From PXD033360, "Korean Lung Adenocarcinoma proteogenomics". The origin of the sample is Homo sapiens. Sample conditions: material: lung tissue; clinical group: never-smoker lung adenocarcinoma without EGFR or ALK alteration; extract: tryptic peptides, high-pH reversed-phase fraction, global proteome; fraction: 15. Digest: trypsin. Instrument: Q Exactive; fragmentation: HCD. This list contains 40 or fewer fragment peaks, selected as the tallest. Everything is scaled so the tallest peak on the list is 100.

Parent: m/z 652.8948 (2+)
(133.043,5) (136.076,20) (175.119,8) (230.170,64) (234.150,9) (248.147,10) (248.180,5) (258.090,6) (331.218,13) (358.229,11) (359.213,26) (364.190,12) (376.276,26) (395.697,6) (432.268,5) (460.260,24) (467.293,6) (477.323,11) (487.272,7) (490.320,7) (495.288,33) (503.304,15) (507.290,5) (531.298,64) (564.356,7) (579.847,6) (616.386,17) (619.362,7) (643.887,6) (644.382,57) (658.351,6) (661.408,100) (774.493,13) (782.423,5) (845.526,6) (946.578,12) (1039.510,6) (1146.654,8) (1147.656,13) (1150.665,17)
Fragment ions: 376.28 y1 +K(tmt); 477.32 y2 +T; 564.36 y3 +S; 661.41 y4 +P; 774.49 y5 +L; 845.53 y6 +A; 946.58 y7 +T; 359.21 b1 +(tmt)-E; 460.26 b2 +T; 531.30 b3 +A; 644.38 b4 +L; 331.22 a1; 432.27 a2; 503.30 a3; 616.39 a4; 643.89 precursor-H2O++; 230.17 whole tag
Rank 1: (tmt)-ETALPSTK(tmt)
Confidence: very high
Mods: a TMT 6/10/11-plex tag on the N-terminus and a TMT 6/10/11-plex tag on K8; Error: -0.2 ppm; Protein match: Pre-mRNA 3'-end-processing factor FIP1 (FIP1L1, Q6UN15); Protein positions: 247-254; Organism: Homo sapiens; Observed mass: 1303.775 Da; Residues the ladder does not order: none
Likely also present: (tmt)-GAHYC(cam)VPC(cam)YENK(tmt), charge 3, m/z 652.66; its peaks: 358.23 b2; 490.32 y2; 495.29 b3; 619.36 y3; 658.35 b4; 782.42 y4; 1039.51 y6